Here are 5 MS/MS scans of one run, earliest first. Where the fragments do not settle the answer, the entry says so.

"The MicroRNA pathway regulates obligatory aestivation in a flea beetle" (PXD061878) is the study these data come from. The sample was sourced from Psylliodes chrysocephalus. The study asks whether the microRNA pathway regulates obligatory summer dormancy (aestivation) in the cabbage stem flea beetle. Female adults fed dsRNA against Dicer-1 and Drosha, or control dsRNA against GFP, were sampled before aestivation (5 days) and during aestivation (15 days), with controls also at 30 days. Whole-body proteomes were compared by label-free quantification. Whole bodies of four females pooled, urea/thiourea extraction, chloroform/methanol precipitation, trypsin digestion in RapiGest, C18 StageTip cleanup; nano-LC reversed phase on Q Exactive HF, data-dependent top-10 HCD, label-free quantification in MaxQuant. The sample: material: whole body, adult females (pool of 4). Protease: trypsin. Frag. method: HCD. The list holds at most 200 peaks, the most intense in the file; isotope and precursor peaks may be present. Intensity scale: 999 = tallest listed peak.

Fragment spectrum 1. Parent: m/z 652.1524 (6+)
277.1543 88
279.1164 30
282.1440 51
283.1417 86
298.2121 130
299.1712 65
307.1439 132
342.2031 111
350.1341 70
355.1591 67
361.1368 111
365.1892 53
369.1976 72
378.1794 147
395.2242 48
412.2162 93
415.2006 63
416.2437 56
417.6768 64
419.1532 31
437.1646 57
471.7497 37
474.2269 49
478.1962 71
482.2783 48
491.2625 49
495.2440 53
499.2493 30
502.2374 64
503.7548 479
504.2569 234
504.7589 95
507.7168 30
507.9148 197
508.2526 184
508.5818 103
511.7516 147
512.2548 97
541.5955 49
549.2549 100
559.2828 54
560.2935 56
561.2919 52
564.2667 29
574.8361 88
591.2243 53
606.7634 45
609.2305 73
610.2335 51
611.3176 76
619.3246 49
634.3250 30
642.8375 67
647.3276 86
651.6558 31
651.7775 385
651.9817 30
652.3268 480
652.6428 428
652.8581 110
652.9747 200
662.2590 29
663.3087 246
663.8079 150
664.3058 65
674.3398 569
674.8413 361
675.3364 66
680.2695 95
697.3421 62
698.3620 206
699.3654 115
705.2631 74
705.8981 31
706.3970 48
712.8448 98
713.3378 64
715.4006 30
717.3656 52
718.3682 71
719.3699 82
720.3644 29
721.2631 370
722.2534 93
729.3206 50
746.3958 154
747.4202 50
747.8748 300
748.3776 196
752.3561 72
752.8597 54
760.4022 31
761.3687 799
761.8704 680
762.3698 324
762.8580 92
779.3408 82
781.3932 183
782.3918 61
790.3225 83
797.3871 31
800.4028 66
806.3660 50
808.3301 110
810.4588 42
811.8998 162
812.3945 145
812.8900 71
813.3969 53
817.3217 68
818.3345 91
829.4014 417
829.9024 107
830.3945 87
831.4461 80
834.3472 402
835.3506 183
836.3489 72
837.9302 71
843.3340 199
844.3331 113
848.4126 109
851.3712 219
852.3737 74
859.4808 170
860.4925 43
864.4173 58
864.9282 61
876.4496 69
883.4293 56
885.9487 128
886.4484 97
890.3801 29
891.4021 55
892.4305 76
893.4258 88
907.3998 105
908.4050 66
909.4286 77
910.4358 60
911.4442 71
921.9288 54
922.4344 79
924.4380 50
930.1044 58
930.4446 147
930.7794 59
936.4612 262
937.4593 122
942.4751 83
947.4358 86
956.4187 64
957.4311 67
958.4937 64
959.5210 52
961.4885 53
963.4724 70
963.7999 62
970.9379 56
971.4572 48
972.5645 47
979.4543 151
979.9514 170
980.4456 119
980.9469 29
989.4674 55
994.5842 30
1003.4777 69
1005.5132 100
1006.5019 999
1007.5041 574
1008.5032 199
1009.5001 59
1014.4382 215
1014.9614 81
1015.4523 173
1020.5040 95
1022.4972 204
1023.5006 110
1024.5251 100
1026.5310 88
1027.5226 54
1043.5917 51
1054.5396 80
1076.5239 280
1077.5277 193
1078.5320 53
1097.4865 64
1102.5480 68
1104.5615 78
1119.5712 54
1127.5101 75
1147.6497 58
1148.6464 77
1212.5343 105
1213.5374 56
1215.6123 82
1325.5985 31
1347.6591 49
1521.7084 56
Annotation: 307.1439: y2 +C[Carbamidomethyl]K | 378.1794: y3 +A | 491.2625: y4 +I | 800.4028: y7 +TAH | 1097.4865: y9 +C[Carbamidomethyl]H | 549.2549: y9 2+ | 1212.5343: y10 +D | 606.7634: y10 2+ | 1325.5985: y11 +L | 663.3087: y11 2+ | 712.8448: y12 2+ +V | 1521.7084: y13 +P | 761.3687: y13 2+ | 507.9148: y13 3+ | 811.8998: y14 2+ +T | 541.5955: y14 3+ | 893.4258: y15 2+ +Y | 921.9288: y16 2+ +G | 979.4543: y17 2+ +N[Deamidated] | 1014.9614: y18 2+ +A | 892.4305: y24 3+ | 930.1044: y25 3+ +L | 1076.5239: y29 3+ | 478.1962: b5 | 609.2305: b6 +M | 680.2695: b7 +A | 808.3301: b8 +Q | 907.3998: b9 +V | 1119.5712: b11 +IV | 883.4293: b17 2+ | 752.3561: y13-H2O 2+ | 970.9379: y17-NH3 2+ | 591.2243: b6-H2O | 662.2590: b7-H2O | 790.3225: b8-H2O | 890.3801: b9-NH3 | 1215.6123: b12-NH3 | 651.9817: precursor 6+ | 283.1417: int. PGQ | 299.1712: int. AQV | 350.1341: int. SDF | 437.1646: int. N[Deamidated]GYT | 508.2526: y13 3+ iso1 | 610.2335: b6 iso1 | 663.8079: y11 2+ iso1 | 664.3058: y11 2+ iso2 | 752.8597: y13-H2O 2+ iso1 | 761.8704: y13 2+ iso1 | 762.3698: y13 2+ iso2 | 812.3945: y14 2+ iso1 | 812.8900: y14 2+ iso2 | 813.3969: y14 2+ iso3 | 908.4050: b9 iso1 | 922.4344: y16 2+ iso1 | 930.4446: y25 3+ iso1 | 930.7794: y25 3+ iso2 | 979.9514: y17 2+ iso1 | 980.4456: y17 2+ iso2 | 980.9469: y17 2+ iso3 | 1213.5374: y10 iso1
Assignment: GASDFMAQVIVLNHPGQIAN[Deamidated]GYTPVLDC[Carbamidomethyl]HTAHIAC[Carbamidomethyl]K as its M+1 isotope
Estimated probability: 90%

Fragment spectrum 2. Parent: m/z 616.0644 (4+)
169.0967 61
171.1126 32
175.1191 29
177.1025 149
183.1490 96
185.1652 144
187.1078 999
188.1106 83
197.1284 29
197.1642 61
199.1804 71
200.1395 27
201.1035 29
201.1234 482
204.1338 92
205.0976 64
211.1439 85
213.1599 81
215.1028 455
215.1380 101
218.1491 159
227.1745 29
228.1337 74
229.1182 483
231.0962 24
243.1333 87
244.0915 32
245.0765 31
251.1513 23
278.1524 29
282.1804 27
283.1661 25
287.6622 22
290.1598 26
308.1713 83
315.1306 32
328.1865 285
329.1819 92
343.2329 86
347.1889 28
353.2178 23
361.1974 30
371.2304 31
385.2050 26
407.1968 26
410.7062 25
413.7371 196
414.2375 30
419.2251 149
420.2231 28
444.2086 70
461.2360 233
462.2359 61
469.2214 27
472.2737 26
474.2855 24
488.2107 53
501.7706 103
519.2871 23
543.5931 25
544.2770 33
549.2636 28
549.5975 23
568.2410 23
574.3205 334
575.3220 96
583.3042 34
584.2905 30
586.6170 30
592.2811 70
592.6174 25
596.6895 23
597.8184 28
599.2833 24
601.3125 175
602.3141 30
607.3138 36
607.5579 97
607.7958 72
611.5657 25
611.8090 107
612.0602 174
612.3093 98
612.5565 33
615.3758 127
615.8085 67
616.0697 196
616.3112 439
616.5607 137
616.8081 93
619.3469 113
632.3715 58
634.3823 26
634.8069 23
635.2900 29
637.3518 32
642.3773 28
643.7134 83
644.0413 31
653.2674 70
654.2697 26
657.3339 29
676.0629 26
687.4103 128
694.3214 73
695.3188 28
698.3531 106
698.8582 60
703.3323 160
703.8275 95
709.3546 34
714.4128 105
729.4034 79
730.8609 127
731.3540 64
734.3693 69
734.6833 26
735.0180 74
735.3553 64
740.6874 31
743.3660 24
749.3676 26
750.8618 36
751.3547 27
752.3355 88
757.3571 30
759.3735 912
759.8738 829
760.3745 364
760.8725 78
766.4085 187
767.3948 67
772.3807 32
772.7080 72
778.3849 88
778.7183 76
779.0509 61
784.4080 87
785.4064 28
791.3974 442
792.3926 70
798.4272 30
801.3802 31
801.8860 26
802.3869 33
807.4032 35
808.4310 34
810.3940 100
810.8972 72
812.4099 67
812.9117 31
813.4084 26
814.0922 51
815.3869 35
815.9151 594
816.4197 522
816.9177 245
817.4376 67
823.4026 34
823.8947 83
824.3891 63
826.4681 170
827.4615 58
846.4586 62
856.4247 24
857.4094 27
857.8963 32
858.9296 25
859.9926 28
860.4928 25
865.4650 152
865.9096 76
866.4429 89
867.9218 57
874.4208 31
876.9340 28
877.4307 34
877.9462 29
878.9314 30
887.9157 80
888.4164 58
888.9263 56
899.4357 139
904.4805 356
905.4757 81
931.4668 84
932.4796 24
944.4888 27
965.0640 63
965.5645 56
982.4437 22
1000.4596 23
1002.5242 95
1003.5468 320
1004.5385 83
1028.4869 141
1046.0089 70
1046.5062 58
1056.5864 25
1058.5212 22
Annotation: 218.1491: y2 +AK | 347.1889: y3 +E | 461.2360: y4 +N | 574.3205: y5 +L | 287.6622: y5 2+ | 687.4103: y6 +L | 931.4668: y8 +DE | 634.8069: y11 2+ +SD[Cation:Na]L | 703.3323: y12 2+ +H | 469.2214: y12 3+ | 810.3940: y14 2+ +TL | 874.4208: y15 2+ +Q | 1046.0089: y18 2+ +TEL | 740.6874: y19 3+ +E | 778.3849: y20 3+ +L | 371.2304: b3 +KLE | 472.2737: b4 +T | 601.3125: b5 +E | 714.4128: b6 +L | 1056.5864: b9 +QTL | 709.3546: b12 2+ +HSD[Cation:Na] | 823.4026: b14 2+ +LD | 549.2636: b14 3+ | 887.9157: b15 2+ +E | 592.2811: b15 3+ | 772.3807: b20 3+ | 200.1395: y2-H2O | 201.1234: y2-NH3 | 329.1819: y3-H2O | 444.2086: y4-NH3 | 798.4272: y7-H2O | 694.3214: y12-H2O 2+ | 750.8618: y13-H2O 2+ | 801.3802: y14-H2O 2+ | 865.9096: y15-NH3 2+ | 353.2178: b3-H2O | 583.3042: b5-H2O | 584.2905: b5-NH3 | 878.9314: b15-H2O 2+ | 343.2329: a3 | 611.5657: precursor-H2O 4+ | 611.8090: precursor-NH3 4+ | 315.1306: int. NEA | 462.2359: y4 iso1 | 549.5975: b14 3+ iso1 | 575.3220: y5 iso1 | 592.6174: b15 3+ iso1 | 602.3141: b5 iso1 | 612.0602: precursor-NH3 4+ iso1 | 612.3093: precursor-NH3 4+ iso2 | 612.5565: precursor-NH3 4+ iso3 | 703.8275: y12 2+ iso1 | 772.7080: b20 3+ iso1 | 778.7183: y20 3+ iso1 | 779.0509: y20 3+ iso2 | 801.8860: y14-H2O 2+ iso1 | 802.3869: y14-H2O 2+ iso2 | 810.8972: y14 2+ iso1 | 888.4164: b15 2+ iso1 | 1046.5062: y18 2+ iso1
Assignment: KLETELQTLHSDLDELLNEAK with a sodium ion in place of a proton (+21.982 Da); the site is not settled
Estimated probability: 90%

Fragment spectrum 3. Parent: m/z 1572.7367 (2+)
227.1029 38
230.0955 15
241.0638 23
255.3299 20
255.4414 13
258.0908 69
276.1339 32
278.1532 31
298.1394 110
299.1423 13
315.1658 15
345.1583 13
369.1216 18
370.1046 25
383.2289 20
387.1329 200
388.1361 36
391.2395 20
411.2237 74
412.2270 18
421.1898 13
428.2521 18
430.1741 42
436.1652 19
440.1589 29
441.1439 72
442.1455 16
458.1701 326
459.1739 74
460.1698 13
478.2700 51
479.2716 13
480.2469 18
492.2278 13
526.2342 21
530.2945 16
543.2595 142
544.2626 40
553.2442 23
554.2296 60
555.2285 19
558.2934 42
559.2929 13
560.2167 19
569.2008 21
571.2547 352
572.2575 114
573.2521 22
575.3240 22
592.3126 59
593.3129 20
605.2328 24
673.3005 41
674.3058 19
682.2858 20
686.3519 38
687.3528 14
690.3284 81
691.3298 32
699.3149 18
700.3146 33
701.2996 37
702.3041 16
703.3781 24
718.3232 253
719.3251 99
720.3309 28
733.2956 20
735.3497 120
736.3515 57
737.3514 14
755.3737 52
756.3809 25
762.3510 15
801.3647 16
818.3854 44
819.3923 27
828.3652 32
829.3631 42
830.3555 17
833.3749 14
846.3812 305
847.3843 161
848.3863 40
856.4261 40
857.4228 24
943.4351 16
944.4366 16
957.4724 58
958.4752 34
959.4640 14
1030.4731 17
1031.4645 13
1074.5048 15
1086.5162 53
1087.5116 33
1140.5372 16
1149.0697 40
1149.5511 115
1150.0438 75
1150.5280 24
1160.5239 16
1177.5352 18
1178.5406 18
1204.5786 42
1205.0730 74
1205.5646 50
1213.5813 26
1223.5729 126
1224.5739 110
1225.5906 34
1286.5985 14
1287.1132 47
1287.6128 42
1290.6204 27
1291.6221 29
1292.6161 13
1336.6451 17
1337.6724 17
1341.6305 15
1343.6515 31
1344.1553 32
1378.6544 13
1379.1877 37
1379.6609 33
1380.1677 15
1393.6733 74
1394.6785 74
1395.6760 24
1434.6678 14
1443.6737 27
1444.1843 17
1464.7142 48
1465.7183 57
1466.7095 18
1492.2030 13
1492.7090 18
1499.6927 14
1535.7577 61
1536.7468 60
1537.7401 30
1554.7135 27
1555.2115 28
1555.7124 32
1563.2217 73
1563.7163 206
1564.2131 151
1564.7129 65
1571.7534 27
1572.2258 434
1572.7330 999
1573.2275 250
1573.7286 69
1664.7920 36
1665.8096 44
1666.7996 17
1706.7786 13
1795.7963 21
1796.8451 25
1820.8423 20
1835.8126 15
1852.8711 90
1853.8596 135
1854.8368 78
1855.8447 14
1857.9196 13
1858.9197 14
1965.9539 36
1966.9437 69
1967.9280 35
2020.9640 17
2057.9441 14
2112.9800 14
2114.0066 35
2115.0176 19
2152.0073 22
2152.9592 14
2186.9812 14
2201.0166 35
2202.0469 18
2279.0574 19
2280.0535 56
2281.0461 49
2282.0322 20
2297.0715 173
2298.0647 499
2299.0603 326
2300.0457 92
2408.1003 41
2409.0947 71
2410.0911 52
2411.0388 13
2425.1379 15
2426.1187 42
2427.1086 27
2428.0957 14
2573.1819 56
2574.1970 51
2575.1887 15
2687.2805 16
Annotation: 278.1532: y2 +MK | 391.2395: y3 +I | 478.2700: y4 +S | 592.3126: y5 +N | 755.3737: y6 +Y | 856.4261: y7 +T | 957.4724: y8 +T | 1086.5162: y9 +E | 1223.5729: y10 +H | 1336.6451: y11 +I | 1393.6733: y12 +G | 1464.7142: y13 +A | 1535.7577: y14 +A | 1664.7920: y15 +E | 1852.8711: y17 +GM | 1965.9539: y18 +L | 2425.1379: y22 | 258.0908: b2 +C[Carbamidomethyl]P | 387.1329: b3 +E | 458.1701: b4 +A | 571.2547: b5 +L | 718.3232: b6 +F | 846.3812: b7 +Q | 943.4351: b8 +P | 1030.4731: b9 +S | 1177.5352: b10 +F | 1290.6204: b11 +L | 2280.0535: y21-NH3 | 1140.5372: y21-NH3 2+ | 369.1216: b3-H2O | 440.1589: b4-H2O | 553.2442: b5-H2O | 700.3146: b6-H2O | 828.3652: b7-H2O | 829.3631: b7-NH3 | 230.0955: a2 | 430.1741: a4 | 543.2595: a5 | 690.3284: a6 | 818.3854: a7 | 1563.2217: precursor-NH3 2+ | 227.1029: int. PE | 276.1339: int. FQ | 298.1394: int. PEA | 315.1658: int. NSI | 411.2237: int. PEAL | 558.2934: int. PEALF | 686.3519: int. PEALFQ | 299.1423: int. PEA iso1 | 388.1361: b3 iso1 | 412.2270: int. PEAL iso1 | 459.1739: b4 iso1 | 479.2716: y4 iso1 | 544.2626: a5 iso1 | 559.2929: int. PEALF iso1 | 572.2575: b5 iso1 | 593.3129: y5 iso1 | 687.3528: int. PEALFQ iso1 | 691.3298: a6 iso1 | 719.3251: b6 iso1 | 720.3309: b6 iso2 | 756.3809: y6 iso1 | 819.3923: a7 iso1 | 847.3843: b7 iso1 | 848.3863: b7 iso2 | 857.4228: y7 iso1 | 944.4366: b8 iso1 | 958.4752: y8 iso1 | 1087.5116: y9 iso1 | 1178.5406: b10 iso1 | 1224.5739: y10 iso1 | 1291.6221: b11 iso1 | 1292.6161: b11 iso2 | 1394.6785: y12 iso1 | 1395.6760: y12 iso2 | 1465.7183: y13 iso1 | 1466.7095: y13 iso2 | 1563.7163: precursor-NH3 2+ iso1 | 1564.2131: precursor-NH3 2+ iso2 | 1564.7129: precursor-NH3 2+ iso3 | 1665.8096: y15 iso1 | 1666.7996: y15 iso2 | 1853.8596: y17 iso1 | 1966.9437: y18 iso1 | 2281.0461: y21-NH3 iso1 | 2282.0322: y21-NH3 iso2
Assignment: C[Carbamidomethyl]PEALFQPSFLGMEAAGIHETTYNSIMK as its M+2 isotope
Estimated probability: 99%

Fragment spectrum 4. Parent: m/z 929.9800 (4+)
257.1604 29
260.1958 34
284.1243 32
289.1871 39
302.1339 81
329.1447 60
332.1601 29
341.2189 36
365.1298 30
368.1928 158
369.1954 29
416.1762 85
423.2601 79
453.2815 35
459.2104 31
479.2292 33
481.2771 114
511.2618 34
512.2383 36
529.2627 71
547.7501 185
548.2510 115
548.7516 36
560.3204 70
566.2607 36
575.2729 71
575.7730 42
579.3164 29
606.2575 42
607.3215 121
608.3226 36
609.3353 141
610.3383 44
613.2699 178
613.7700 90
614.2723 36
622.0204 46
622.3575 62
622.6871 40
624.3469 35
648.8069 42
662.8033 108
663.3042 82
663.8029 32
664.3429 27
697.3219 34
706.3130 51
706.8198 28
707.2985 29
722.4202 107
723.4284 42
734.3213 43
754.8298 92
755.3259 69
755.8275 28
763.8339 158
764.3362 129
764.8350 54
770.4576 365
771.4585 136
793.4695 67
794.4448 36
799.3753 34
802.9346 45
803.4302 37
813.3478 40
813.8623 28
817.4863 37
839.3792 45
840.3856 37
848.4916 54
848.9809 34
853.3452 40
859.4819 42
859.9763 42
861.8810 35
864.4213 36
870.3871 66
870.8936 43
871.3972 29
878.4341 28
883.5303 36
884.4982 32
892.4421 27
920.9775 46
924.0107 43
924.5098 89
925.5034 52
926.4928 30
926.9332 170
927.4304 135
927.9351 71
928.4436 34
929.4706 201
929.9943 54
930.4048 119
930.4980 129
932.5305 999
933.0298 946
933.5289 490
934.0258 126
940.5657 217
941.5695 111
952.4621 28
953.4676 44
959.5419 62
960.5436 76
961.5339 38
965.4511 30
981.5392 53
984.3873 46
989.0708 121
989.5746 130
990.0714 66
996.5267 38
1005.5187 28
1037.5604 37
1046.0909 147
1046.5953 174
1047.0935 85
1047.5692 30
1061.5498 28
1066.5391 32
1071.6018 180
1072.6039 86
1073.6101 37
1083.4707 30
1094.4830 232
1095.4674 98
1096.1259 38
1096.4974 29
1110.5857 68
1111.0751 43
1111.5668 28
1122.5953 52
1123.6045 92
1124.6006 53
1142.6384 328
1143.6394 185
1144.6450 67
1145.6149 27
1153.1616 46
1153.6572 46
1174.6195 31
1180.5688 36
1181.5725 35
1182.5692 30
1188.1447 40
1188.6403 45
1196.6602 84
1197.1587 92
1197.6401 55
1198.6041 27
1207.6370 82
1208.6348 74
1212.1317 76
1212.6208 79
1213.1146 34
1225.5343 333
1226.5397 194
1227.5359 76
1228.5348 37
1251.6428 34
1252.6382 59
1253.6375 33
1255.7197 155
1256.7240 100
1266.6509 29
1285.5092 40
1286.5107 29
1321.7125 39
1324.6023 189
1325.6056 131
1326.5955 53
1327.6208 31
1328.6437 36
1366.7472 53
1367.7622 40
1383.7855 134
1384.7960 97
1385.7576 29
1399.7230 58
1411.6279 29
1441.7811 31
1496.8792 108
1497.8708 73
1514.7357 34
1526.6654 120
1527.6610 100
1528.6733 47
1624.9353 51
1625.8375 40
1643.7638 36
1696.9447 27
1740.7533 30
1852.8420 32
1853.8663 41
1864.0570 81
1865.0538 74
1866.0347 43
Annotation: 260.1958: y2 +IK | 423.2601: y3 +Y | 560.3204: y4 +H | 770.4576: y6 +PL | 883.5303: y7 +L | 940.5657: y8 +G | 1071.6018: y9 +M | 1142.6384: y10 +A | 1255.7197: y11 +I | 1383.7855: y12 +Q | 1496.8792: y13 +L | 1624.9353: y14 +Q | 848.4916: y15 2+ +A | 1864.0570: y17 +PA | 932.5305: y17 2+ | 622.0204: y17 3+ | 989.0708: y18 2+ +L | 1046.0909: y19 2+ +N | 1196.6602: y22 2+ +SDV | 341.2189: b3 +LQV | 607.3215: b5 +EH | 965.4511: b8 +PC[Carbamidomethyl]T | 1094.4830: b9 +E | 547.7501: b9 2+ | 1225.5343: b10 +M | 613.2699: b10 2+ | 1324.6023: b11 +V | 662.8033: b11 2+ | 1411.6279: b12 +S | 706.3130: b12 2+ | 1526.6654: b13 +D | 763.8339: b13 2+ | 870.3871: b15 2+ +VN | 1852.8420: b16 +L | 926.9332: b16 2+ | 1366.7472: y12-NH3 | 924.0107: y17-NH3 2+ | 1188.1447: y22-NH3 2+ | 697.3219: b12-H2O 2+ | 754.8298: b13-H2O 2+ | 861.8810: b15-NH3 2+ | 284.1243: int. VSD-H2O | 302.1339: int. VSD | 329.1447: int. DVN | 368.1928: int. PAAQ | 416.1762: int. SDVN | 481.2771: int. PAAQL | 609.3353: int. PAAQLQ | 624.3469: int. PLHYI | 369.1954: int. PAAQ iso1 | 548.2510: b9 2+ iso1 | 548.7516: b9 2+ iso2 | 608.3226: b5 iso1 | 610.3383: int. PAAQLQ iso1 | 613.7700: b10 2+ iso1 | 614.2723: b10 2+ iso2 | 622.3575: y17 3+ iso1 | 622.6871: y17 3+ iso2 | 663.3042: b11 2+ iso1 | 663.8029: b11 2+ iso2 | 706.8198: b12 2+ iso1 | 755.3259: b13-H2O 2+ iso1 | 755.8275: b13-H2O 2+ iso2 | 764.3362: b13 2+ iso1 | 764.8350: b13 2+ iso2 | 771.4585: y6 iso1 | 870.8936: b15 2+ iso1 | 871.3972: b15 2+ iso2 | 924.5098: y17-NH3 2+ iso1 | 927.4304: b16 2+ iso1 | 927.9351: b16 2+ iso2 | 928.4436: b16 2+ iso3 | 933.0298: y17 2+ iso1 | 933.5289: y17 2+ iso2 | 934.0258: y17 2+ iso3 | 941.5695: y8 iso1 | 989.5746: y18 2+ iso1 | 990.0714: y18 2+ iso2 | 1046.5953: y19 2+ iso1 | 1047.0935: y19 2+ iso2 | 1072.6039: y9 iso1 | 1073.6101: y9 iso2 | 1143.6394: y10 iso1 | 1144.6450: y10 iso2 | 1188.6403: y22-NH3 2+ iso1 | 1197.1587: y22 2+ iso1 | 1226.5397: b10 iso1 | 1227.5359: b10 iso2 | 1228.5348: b10 iso3 | 1256.7240: y11 iso1 | 1325.6056: b11 iso1 | 1367.7622: y12-NH3 iso1 | 1384.7960: y12 iso1 | 1497.8708: y13 iso1 | 1527.6610: b13 iso1 | 1528.6733: b13 iso2 | 1865.0538: y17 iso1
Assignment: LQVEHPC[Carbamidomethyl]TEMVSDVNLPAAQLQIAMGLPLHYIK as its M+1 isotope
Estimated probability: 99%

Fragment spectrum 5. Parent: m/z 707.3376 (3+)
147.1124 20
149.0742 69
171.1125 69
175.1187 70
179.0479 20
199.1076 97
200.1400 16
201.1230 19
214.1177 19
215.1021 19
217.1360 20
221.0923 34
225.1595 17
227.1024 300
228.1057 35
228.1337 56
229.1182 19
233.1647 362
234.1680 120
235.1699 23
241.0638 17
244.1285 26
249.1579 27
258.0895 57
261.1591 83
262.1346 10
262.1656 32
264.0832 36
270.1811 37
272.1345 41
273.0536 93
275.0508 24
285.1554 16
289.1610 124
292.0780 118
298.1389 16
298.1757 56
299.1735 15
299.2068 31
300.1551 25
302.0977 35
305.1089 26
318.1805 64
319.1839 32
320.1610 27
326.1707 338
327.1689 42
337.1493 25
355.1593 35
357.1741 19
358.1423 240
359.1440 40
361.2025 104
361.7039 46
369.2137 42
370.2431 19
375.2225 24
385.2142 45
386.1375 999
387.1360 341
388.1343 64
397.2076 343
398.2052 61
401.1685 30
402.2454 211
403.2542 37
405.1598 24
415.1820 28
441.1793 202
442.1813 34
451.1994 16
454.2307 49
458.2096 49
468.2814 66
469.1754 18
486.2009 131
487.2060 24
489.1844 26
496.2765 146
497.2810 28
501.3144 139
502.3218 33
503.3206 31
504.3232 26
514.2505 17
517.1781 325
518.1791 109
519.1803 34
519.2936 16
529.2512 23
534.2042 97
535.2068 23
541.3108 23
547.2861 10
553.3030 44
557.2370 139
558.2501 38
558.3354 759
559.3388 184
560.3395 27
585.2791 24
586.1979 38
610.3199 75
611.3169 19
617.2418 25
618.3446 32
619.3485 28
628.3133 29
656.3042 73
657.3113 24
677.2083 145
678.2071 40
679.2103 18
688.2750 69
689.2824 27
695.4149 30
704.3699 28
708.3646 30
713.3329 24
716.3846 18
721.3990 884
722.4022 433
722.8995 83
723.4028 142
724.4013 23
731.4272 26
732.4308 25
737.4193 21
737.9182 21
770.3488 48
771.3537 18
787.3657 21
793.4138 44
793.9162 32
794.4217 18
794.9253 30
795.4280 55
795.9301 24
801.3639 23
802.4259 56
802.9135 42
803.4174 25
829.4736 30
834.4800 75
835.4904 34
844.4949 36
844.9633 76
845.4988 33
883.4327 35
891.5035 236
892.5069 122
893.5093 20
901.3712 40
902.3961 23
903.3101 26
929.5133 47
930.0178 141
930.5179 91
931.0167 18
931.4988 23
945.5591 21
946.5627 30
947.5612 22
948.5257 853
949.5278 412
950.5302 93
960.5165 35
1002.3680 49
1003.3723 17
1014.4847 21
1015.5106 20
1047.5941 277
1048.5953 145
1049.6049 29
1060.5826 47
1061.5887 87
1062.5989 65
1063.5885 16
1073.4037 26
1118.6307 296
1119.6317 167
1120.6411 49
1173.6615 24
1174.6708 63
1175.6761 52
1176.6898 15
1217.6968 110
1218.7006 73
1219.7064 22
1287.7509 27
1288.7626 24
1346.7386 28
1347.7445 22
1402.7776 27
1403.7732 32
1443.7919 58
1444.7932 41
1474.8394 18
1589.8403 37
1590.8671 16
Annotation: 175.1187: y1 +R | 289.1610: y2 +N | 402.2454: y3 +L | 501.3144: y4 +V | 558.3354: y5 +G | 721.3990: y6 +Y | 361.2025: y6 2+ | 834.4800: y7 +I | 891.5035: y8 +G | 948.5257: y9 +G | 1047.5941: y10 +V | 1118.6307: y11 +A | 1217.6968: y12 +V | 1346.7386: y13 +E | 1443.7919: y14 +P | 273.0536: b2 +C[Pyro-carbamidomethyl]E | 386.1375: b3 +I | 517.1781: b4 +M | 677.2083: b5 +C[Carbamidomethyl] | 903.3101: b7 +PE | 1002.3680: b8 +V | 1073.4037: b9 +A | 272.1345: y2-NH3 | 541.3108: y5-NH3 | 704.3699: y6-NH3 | 931.4988: y9-NH3 | 793.4138: y15-H2O 2+ | 358.1423: a3 | 489.1844: a4 | 171.1125: int. VA | 199.1076: int. PE-CO | 200.1400: int. LN-CO | 201.1230: int. EV-CO | 214.1177: int. VGG | 221.0923: int. YG | 227.1024: int. PE | 228.1337: int. LN | 229.1182: int. EV | 258.0895: int. C[Carbamidomethyl]P | 264.0832: int. MC[Carbamidomethyl]-CO | 270.1811: int. VAV | 285.1554: int. AVGG | 292.0780: int. MC[Carbamidomethyl] | 300.1551: int. EVA | 320.1610: int. YGV | 326.1707: int. PEV | 387.1360: int. C[Carbamidomethyl]PE | 397.2076: int. PEVA | 405.1598: int. IMC[Carbamidomethyl] | 486.2009: int. C[Carbamidomethyl]PEV | 496.2765: int. PEVAV | 534.2042: int. EIMC[Carbamidomethyl] | 228.1057: int. PE iso1 | 359.1440: a3 iso1 | 361.7039: y6 2+ iso1 | 487.2060: int. C[Carbamidomethyl]PEV iso1 | 497.2810: int. PEVAV iso1 | 502.3218: y4 iso1 | 518.1791: b4 iso1 | 519.1803: b4 iso2 | 535.2068: int. EIMC[Carbamidomethyl] iso1 | 559.3388: y5 iso1 | 560.3395: y5 iso2 | 678.2071: b5 iso1 | 679.2103: b5 iso2 | 722.4022: y6 iso1 | 723.4028: y6 iso2 | 724.4013: y6 iso3 | 793.9162: y15-H2O 2+ iso1 | 794.4217: y15-H2O 2+ iso2 | 794.9253: y15-H2O 2+ iso3 | 835.4904: y7 iso1 | 892.5069: y8 iso1 | 893.5093: y8 iso2 | 949.5278: y9 iso1 | 950.5302: y9 iso2 | 1003.3723: b8 iso1 | 1048.5953: y10 iso1 | 1049.6049: y10 iso2 | 1119.6317: y11 iso1 | 1120.6411: y11 iso2 | 1218.7006: y12 iso1 | 1219.7064: y12 iso2 | 1347.7445: y13 iso1 | 1444.7932: y14 iso1
Assignment: C[Pyro-carbamidomethyl]EIMC[Carbamidomethyl]PEVAVGGIYGVLNR
Estimated probability: 75%
Competing matches: anything else (25%)